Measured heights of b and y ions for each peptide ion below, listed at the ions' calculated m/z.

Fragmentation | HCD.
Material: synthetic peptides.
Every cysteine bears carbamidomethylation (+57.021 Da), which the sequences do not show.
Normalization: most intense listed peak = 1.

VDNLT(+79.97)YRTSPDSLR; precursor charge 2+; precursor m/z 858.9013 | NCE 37
peak 175.1190 I=0.62 y_1
peak 215.1026 I=0.12 b_2
peak 288.2030 I=0.06 y_2
peak 329.1456 I=0.30 b_3
peak 375.2350 I=1.00 y_3
peak 587.3148 I=0.17 y_5
peak 674.3468 I=0.35 y_6
peak 751.8536 I=0.12 y_12 2+
peak 775.3945 I=0.05 y_7

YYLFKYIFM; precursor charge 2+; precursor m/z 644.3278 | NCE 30
peak 150.0583 I=0.66 y_1
peak 297.1267 I=0.71 y_2
peak 327.1339 I=1.00 b_2
peak 440.2180 I=0.22 b_3
peak 573.2741 I=0.05 y_4
peak 587.2864 I=0.08 b_4
peak 701.3691 I=0.24 y_5
peak 715.3813 I=0.10 b_5
peak 848.4375 I=0.33 y_6
peak 878.4447 I=0.31 b_6
peak 961.5215 I=0.29 y_7
peak 991.5287 I=0.24 b_7
peak 1124.5850 I=0.05 y_8
peak 1138.5972 I=0.07 b_8

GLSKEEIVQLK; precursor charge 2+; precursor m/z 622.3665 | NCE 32
peak 147.1128 I=0.84 y_1
peak 171.1128 I=0.59 b_2
peak 258.1448 I=0.20 b_3
peak 260.1969 I=0.90 y_2
peak 379.2082 I=0.03 b_7 2+
peak 386.2398 I=0.09 b_4
peak 388.2554 I=0.51 y_3
peak 428.7424 I=0.06 b_8 2+
peak 487.3239 I=0.52 y_4
peak 492.7717 I=0.05 b_9 2+
peak 493.7977 I=0.49 y_8 2+
peak 515.2824 I=0.27 b_5
peak 537.3137 I=0.89 y_9 2+
peak 549.3137 I=0.01 b_10 2+
peak 593.8557 I=0.09 y_10 2+
peak 600.4079 I=0.32 y_5
peak 644.3250 I=0.27 b_6
peak 729.4505 I=0.54 y_6
peak 757.4091 I=0.43 b_7
peak 856.4775 I=0.32 b_8
peak 858.4931 I=1.00 y_7
peak 984.5360 I=0.20 b_9
peak 986.5881 I=0.19 y_8
peak 1073.6201 I=0.29 y_9
peak 1097.6201 I=0.06 b_10

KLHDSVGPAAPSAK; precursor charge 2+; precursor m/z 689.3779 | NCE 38
peak 147.1128 I=0.20 y_1
peak 218.1499 I=0.22 y_2
peak 242.1863 I=0.03 b_2
peak 305.1819 I=0.12 y_3
peak 379.2452 I=0.08 b_3
peak 402.2347 I=1.00 y_4
peak 417.7271 I=0.04 b_8 2+
peak 453.2456 I=0.08 b_9 2+
peak 473.2718 I=0.15 y_5
peak 488.7642 I=0.05 b_10 2+
peak 494.2722 I=0.07 b_4
peak 568.7884 I=0.20 y_12 2+
peak 581.3042 I=0.04 b_5
peak 641.3617 I=0.15 y_7
peak 680.3726 I=0.11 b_6
peak 698.3832 I=0.33 y_8
peak 737.3940 I=0.09 b_7
peak 797.4516 I=0.07 y_9
peak 884.4836 I=0.18 y_10
peak 905.4839 I=0.12 b_9
peak 976.5211 I=0.25 b_10
peak 999.5106 I=0.22 y_11
peak 1136.5695 I=0.06 y_12